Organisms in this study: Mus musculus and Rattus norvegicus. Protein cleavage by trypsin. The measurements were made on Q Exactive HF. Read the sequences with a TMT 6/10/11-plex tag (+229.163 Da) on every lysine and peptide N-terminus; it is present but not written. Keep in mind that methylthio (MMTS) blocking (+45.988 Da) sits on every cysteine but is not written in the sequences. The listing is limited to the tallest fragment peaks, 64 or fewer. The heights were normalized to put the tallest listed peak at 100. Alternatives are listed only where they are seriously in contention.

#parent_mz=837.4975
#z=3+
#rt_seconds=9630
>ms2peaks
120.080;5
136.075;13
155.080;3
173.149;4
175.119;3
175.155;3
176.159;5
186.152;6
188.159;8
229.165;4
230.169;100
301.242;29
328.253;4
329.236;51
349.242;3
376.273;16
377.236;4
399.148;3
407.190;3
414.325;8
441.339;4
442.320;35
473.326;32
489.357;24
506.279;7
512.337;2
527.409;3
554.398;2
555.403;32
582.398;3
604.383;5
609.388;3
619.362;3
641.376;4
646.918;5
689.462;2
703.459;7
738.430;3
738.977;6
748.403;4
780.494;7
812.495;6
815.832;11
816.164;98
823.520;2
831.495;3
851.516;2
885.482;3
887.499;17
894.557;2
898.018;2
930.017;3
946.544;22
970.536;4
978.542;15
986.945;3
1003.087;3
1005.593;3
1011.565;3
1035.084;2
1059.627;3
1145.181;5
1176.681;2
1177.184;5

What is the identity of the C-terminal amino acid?
Lysine (K)

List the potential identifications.
VILPPGKELAM[Oxidation]PGEDLK
Posterior probability: 99%

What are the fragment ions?
230.17 -> whole tag; 301.24 -> a1+; 329.24 -> b1+; 376.27 -> y1+; 399.15 -> int(PGED); 414.33 -> a2+; 442.32 -> b2+; 489.36 -> y2+; 512.34 -> int(PGK); 527.41 -> a3+; 555.40 -> b3+; 582.40 -> b7++; 604.38 -> y3+; 609.39 -> int(PPGK); 641.38 -> int(PGKE); 646.92 -> b8++; 703.46 -> b9++; 738.43 -> int(PPGKE); 738.98 -> b10++; 812.50 -> b11++; 816.16 -> precursor-CH4SO+++; 831.50 -> precursor-H2O+++; 851.52 -> int(PPGKEL); 887.50 -> y6+; 898.02 -> y13-CH4SO++; 930.02 -> y13++; 946.54 -> y14-CH4SO++; 970.54 -> y7-CH4SO+; 978.54 -> y14++; 1003.09 -> y15-CH4SO++; 1011.57 -> b15++; 1035.08 -> y15++

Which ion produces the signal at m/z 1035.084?
What appears at m/z 1035.084 is y15++, namely the last 15 residues (LPPGKELAMPGEDLK), charge 2+.